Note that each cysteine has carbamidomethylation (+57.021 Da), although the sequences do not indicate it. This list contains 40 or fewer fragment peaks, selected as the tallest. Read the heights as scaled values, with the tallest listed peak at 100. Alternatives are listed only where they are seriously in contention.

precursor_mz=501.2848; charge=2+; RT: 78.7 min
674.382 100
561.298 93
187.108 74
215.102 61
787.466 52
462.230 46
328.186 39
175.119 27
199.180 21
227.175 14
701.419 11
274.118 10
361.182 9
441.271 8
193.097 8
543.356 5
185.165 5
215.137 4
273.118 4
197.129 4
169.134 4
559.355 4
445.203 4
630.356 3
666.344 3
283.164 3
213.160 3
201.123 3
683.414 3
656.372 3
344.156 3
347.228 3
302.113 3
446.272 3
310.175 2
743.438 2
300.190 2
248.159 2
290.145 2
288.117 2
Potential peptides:
  DVILVTADR - almost certain
Error: -0.3 ppm
Explained intensity: 89%
Protein match: ATP synthase gamma chain (atpG, O67829)
Termini: one end was not made by the enzyme
Residues the ladder does not order: D1-V2
Ions assigned:
m/z 175.119: y1
m/z 185.165: int(VI-CO)
m/z 187.108: a2
m/z 199.180: int(IL-CO)
m/z 201.123: int(VT)
m/z 213.160: int(VI)
m/z 215.102: b2
m/z 227.175: int(IL)
m/z 273.118: y2-NH3
m/z 288.117: int(TAD)
m/z 290.145: y2
m/z 300.190: a3
m/z 310.175: b3-H2O
m/z 328.186: b3
m/z 344.156: y3-NH3
m/z 361.182: y3
m/z 441.271: b4
m/z 445.203: y4-NH3
m/z 462.230: y4
m/z 561.298: y5
m/z 656.372: y6-H2O
m/z 674.382: y6
m/z 787.466: y7

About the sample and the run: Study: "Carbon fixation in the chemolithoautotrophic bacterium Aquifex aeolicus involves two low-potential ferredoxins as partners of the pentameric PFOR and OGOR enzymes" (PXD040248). The specimen is from Aquifex aeolicus. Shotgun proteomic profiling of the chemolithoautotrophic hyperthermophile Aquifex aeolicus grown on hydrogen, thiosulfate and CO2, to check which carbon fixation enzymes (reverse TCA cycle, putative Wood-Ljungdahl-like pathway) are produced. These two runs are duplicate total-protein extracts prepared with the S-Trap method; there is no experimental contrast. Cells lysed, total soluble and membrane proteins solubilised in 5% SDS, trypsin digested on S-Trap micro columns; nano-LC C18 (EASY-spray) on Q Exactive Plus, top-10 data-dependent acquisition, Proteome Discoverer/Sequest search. Sample details: strain: VF5; material: cells; medium: SME mineral medium with thiosulfate under H2/CO2; time: late exponential phase; extract: total protein extract (5% SDS), S-Trap digestion. The peptides come from proteins digested with trypsin. Tandem mass spectra were obtained by HCD.